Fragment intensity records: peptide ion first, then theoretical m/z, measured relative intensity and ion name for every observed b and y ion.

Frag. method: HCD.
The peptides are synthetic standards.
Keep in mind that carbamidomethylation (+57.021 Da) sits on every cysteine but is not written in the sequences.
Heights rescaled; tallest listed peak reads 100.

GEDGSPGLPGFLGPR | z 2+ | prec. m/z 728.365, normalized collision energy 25
175.119(1) "y1",
187.071(5) "b2",
272.172(2) "y2",
302.098(6) "b3",
329.193(6) "y3",
359.120(2) "b4",
372.214(1) "y7++",
428.756(1) "y8++",
442.277(2) "y4",
446.152(21) "b5",
505.793(45) "y10++",
543.205(1) "b6",
549.309(4) "y11++",
577.819(1) "y12++",
589.346(1) "y5",
600.226(1) "b7",
635.333(1) "y13++",
646.367(2) "y6",
713.310(19) "b8",
743.420(82) "y7",
810.363(1) "b9",
856.504(4) "y8",
913.525(8) "y9",
1010.578(100) "y10",
1097.610(3) "y11",
1127.537(1) "b12",
1154.632(3) "y12",
1184.558(1) "b13",
1269.659(2) "y13"

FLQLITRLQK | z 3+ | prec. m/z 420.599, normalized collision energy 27
147.113(12) "y1",
261.160(26) "b2",
323.206(5) "y5++",
379.748(10) "y6++",
388.255(3) "y3",
389.218(8) "b3",
436.290(38) "y7++",
500.319(100) "y8++",
502.302(2) "b4",
544.357(3) "y4",
556.861(62) "y9++",
645.404(23) "y5",
758.488(26) "y6",
871.572(16) "y7"

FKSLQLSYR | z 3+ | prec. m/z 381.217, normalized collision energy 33
175.119(52) "y1",
213.111(2) "y3++",
238.647(1) "b4++",
276.171(16) "b2",
302.676(1) "b5++",
338.182(30) "y2",
363.203(14) "b3",
425.214(100) "y3",
476.287(5) "b4",
497.788(1) "y8++",
538.298(52) "y4",
604.345(3) "b5",
666.357(4) "y5",
779.441(2) "y6",
866.473(3) "y7"

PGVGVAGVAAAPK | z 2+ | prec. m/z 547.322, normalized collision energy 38
147.113(13) "y1",
155.081(100) "b2",
244.166(82) "y2",
254.150(30) "b3",
311.171(37) "b4",
315.203(20) "y3",
386.240(11) "y4",
392.240(1) "y9++",
410.240(15) "b5",
457.277(13) "y5",
470.285(2) "y11++",
481.277(9) "b6",
538.298(6) "b7",
556.345(3) "y6",
613.367(15) "y7",
637.367(6) "b8",
684.404(25) "y8",
708.404(6) "b9",
779.441(3) "b10",
783.472(5) "y9",
840.494(22) "y10",
850.478(2) "b11",
939.562(4) "y11",
996.584(11) "y12"

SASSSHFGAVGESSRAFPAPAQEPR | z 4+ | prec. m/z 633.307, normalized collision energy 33
159.076(5) "b2",
175.119(8) "y1",
246.108(1) "b3",
272.172(43) "y2",
349.185(64) "y6++",
401.214(9) "y3",
433.230(2) "y8++",
466.217(1) "b10++",
506.903(4) "b16+++",
529.273(35) "y4",
557.231(7) "b6",
588.276(4) "b18+++",
600.310(40) "y5",
620.333(1) "y11++",
663.849(3) "y12++",
697.363(100) "y6",
704.352(11) "y20+++",
707.365(18) "y13++",
724.332(6) "b15++",
733.363(4) "y21+++",
759.850(34) "b16++",
761.321(5) "b8",
762.373(6) "y22+++",
768.400(5) "y7",
771.887(8) "y14++",
786.037(19) "b24+++",
791.384(4) "y23+++",
800.397(43) "y15++",
815.063(5) "y24+++",
832.358(22) "b9",
833.384(69) "b17++",
849.932(7) "y16++",
865.453(8) "y8",
881.911(9) "b18++",
885.450(5) "y17++",
913.961(22) "y18++",
917.429(34) "b19++",
931.427(6) "b10",
987.495(17) "y19++"

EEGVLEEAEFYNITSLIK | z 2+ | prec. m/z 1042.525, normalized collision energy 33
147.113(37) "y1",
259.092(60) "b2",
316.114(65) "b3",
415.182(46) "b4",
561.361(53) "y5",
788.488(48) "y7",
951.551(83) "y8",
1098.619(75) "y9",
1227.662(70) "y10",
1298.699(82) "y11",
1427.742(75) "y12",
1556.784(100) "y13",
1669.868(62) "y14"

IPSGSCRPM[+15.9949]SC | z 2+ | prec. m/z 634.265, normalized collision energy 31
179.048(4) "y1",
211.144(7) "b2",
266.081(4) "y2",
298.176(1) "b3",
510.169(4) "y4",
529.197(2) "y9++",
545.244(1) "b10++",
577.723(100) "y10++",
602.260(12) "b6",
666.270(3) "y5",
758.361(1) "b7",
826.300(6) "y6",
913.332(4) "y7",
970.354(18) "y8",
1057.386(35) "y9",
1154.439(13) "y10"